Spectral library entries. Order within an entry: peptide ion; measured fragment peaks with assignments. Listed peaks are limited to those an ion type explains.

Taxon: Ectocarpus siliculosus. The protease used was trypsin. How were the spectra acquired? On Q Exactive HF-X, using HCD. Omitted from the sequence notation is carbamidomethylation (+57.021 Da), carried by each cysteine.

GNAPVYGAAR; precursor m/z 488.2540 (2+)
70.0659 / 0.327 [immonium P]
72.0815 / 0.687 [immonium V]
136.0759 / 0.350 [immonium Y]
155.0453 / 0.135 [b2-NH3]
172.0719 / 1.000 [b2]
175.1193 / 0.237 [y1]
243.1088 / 0.178 [b3]
367.2036 / 0.474 [y7 2+]
374.2148 / 0.254 [y4]
537.2785 / 0.724 [y5]
636.3471 / 0.302 [y6]
733.3991 / 0.687 [y7]
Est. probability: 99%

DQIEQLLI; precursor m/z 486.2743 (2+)
84.0450 / 0.027 [immonium E-H2O]
86.0970 / 1.000 [immonium L/I]
101.0713 / 0.038 [immonium Q]
132.1021 / 0.286 [y1]
242.1494 / 0.033 [internal QI]
243.1349 / 0.040 [internal IE]
244.0928 / 0.228 [b2]
245.1862 / 0.088 [y2]
258.1079 / 0.040 [internal EQ]
353.1801 / 0.028 [internal QIE-H2O]
357.1769 / 0.158 [b3]
371.1923 / 0.124 [internal QIE]
468.2047 / 0.046 [b4-H2O]
469.1940 / 0.026 [b4-NH3]
597.2468 / 0.026 [b5-NH3]
614.2775 / 0.077 [b5]
710.3386 / 0.024 [b6-NH3]
727.3631 / 0.076 [b6]
Est. probability: 98%

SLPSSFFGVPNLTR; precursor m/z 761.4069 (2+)
120.0810 / 0.553 [immonium F]
129.1024 / 0.298 [internal GV-CO]
157.0970 / 0.215 [internal GV]
167.0815 / 0.101 [internal PS-H2O]
173.1285 / 0.542 [a2]
175.1190 / 0.272 [y1]
185.0921 / 0.364 [internal PS]
201.1232 / 0.282 [b2]
254.1139 / 0.309 [internal PSS-H2O]
272.1248 / 0.220 [internal PSS]
419.1913 / 0.152 [internal PSSF]
600.3465 / 1.000 [y5]
661.3492 / 0.374 [y12 2+]
756.4353 / 0.784 [y7]
903.5044 / 0.633 [y8]
1050.5736 / 0.272 [y9]
1137.6041 / 0.316 [y10]
1224.6353 / 0.218 [y11]
1321.6875 / 0.230 [y12]
Est. probability: 99%

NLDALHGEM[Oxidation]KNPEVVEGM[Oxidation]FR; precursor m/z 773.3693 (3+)
175.1191 / 0.183 [y1]
199.1083 / 0.174 [internal PE-CO]
200.1396 / 0.793 [a2]
227.1029 / 0.381 [internal PE]
228.1342 / 0.465 [b2]
326.1728 / 0.229 [internal PEV]
343.1612 / 0.252 [b3]
414.1983 / 0.390 [b4]
462.2498 / 0.136 [y4-CH4SO]
526.2442 / 0.346 [y4]
540.2634 / 0.472 [y9 2+]
591.2895 / 0.208 [y5-CH4SO]
611.7827 / 0.269 [b11-NH3 2+]
620.2935 / 0.352 [b11 2+]
655.2873 / 0.533 [y5]
664.3405 / 0.222 [b6]
690.3583 / 0.384 [y6-CH4SO]
733.3411 / 0.151 [b13 2+]
752.0355 / 0.161 [precursor-CH4SO 3+]
754.3557 / 0.831 [y6]
789.4252 / 0.371 [y7-CH4SO]
850.4066 / 0.158 [b8]
853.4238 / 0.670 [y7]
864.4102 / 0.200 [y15-CH4SO 2+]
896.4124 / 0.195 [y15 2+]
982.4719 / 0.230 [y8]
997.4453 / 0.180 [b9]
1015.5198 / 0.714 [y9-CH4SO]
1079.5199 / 1.000 [y9]
1125.5399 / 0.196 [b10]
1221.5649 / 0.165 [b11-H2O]
1239.5802 / 0.144 [b11]
Est. probability: 99%